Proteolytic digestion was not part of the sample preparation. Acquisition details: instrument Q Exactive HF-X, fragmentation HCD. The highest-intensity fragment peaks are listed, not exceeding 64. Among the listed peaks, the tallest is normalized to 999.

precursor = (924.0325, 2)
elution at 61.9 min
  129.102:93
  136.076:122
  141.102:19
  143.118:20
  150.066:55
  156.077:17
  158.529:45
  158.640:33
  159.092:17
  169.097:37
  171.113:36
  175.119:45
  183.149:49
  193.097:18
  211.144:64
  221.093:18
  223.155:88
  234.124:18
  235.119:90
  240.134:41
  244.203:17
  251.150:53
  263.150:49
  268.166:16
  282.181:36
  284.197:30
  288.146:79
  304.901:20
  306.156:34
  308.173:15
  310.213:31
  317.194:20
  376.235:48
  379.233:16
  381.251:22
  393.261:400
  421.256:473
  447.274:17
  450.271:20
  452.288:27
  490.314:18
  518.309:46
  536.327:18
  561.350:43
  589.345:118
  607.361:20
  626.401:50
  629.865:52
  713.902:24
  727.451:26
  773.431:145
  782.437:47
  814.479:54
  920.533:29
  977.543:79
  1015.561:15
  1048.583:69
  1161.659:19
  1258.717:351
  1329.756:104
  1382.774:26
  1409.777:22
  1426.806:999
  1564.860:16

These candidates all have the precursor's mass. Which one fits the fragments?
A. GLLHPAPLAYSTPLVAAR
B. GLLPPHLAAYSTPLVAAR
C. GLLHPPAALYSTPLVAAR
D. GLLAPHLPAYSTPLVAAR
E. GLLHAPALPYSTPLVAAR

Which one? A, GLLHPAPLAYSTPLVAAR. b and y ion matches: 19 for A, 11 for B, 15 for C, 14 for D and 15 for E.

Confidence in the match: confident, 99%
Annotated peaks: Y immonium (136.08), PA-CO internal (141.10), a2 (143.12), PA internal (169.10), b2 (171.11), y1 (175.12), PL-CO internal (183.15), PL internal (211.14), LH-CO internal (223.16), HP internal (235.12), LH internal (251.15), APL internal (282.18), b3 (284.20), HPA internal (306.16), PLV internal (310.21), y3 (317.19), PAPL internal (379.23), PLVA internal (381.25), a4 (393.26), b4 (421.26), PAPLA internal (450.27), PLVAA internal (452.29), a5 (490.31), b5 (518.31), a6 (561.35), b6 (589.35), y6 (626.40), y12++ (629.87), y14++ (713.90), y7 (727.45), y15-H2O++ (773.43), y15++ (782.44), y8 (814.48), y9 (977.54), y10 (1048.58), y11 (1161.66), y12 (1258.72), y13 (1329.76), y14-NH3 (1409.78), y14 (1426.81)